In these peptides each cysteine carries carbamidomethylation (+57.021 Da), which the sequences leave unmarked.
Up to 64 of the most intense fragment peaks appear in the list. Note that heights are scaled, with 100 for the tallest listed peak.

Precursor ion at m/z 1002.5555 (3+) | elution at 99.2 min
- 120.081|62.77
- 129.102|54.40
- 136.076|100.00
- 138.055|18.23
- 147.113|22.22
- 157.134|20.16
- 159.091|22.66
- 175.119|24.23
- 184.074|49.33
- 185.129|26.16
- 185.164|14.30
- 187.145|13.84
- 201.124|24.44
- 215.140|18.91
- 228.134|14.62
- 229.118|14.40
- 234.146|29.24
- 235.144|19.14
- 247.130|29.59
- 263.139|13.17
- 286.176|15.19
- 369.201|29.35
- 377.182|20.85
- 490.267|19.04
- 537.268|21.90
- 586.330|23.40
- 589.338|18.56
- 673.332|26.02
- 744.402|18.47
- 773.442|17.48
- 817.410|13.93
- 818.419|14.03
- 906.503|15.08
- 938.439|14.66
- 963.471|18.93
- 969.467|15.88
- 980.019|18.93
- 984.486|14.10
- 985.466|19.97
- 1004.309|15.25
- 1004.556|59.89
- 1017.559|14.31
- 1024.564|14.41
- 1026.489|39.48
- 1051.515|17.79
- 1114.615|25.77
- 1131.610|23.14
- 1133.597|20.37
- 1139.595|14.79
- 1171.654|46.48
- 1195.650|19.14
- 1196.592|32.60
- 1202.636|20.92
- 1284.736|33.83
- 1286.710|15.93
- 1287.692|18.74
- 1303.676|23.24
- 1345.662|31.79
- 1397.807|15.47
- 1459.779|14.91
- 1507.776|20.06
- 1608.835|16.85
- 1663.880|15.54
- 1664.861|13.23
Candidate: RIATMSILDIGLLTGFTANTNDLNLLSK
ID confidence: fairly high, 90%
Calculated mass: 3004.6267 Da
Error: +6.0 ppm
Matched intensity: 32%
Bond coverage: 12 of 27
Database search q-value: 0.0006
Taxon: Dicentrarchus labrax
Neutral mass: 3004.645 Da
Order not fixed by the main ion series: R1-I7, L8-I10, G15-F16, T20-L26
Fragment annotation: 147.113 (y1), 234.146 (y2), 1017.559 (y9), 1131.610 (y10), 1202.636 (y11), 1303.676 (y12), 1507.776 (y14), 1608.835 (y15), 773.442 (b7), 1114.615 (b10), 1171.654 (b11), 586.330 (b11++), 1284.736 (b12), 1397.807 (b13), 129.102 (y1-H2O), 286.176 (internal IAT), 377.182 (internal GFTA), 120.081 (immonium F)

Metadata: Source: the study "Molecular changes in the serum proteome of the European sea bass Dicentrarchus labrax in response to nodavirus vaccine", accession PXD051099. The sample was sourced from Dicentrarchus labrax. The study characterises the serum proteome of European sea bass by shotgun proteomics and compares serum from fish vaccinated against red-spotted grouper nervous necrosis nodavirus (RGNNV) with serum from unvaccinated fish. The digestion used trypsin. The measurements were made on Orbitrap Exploris 480.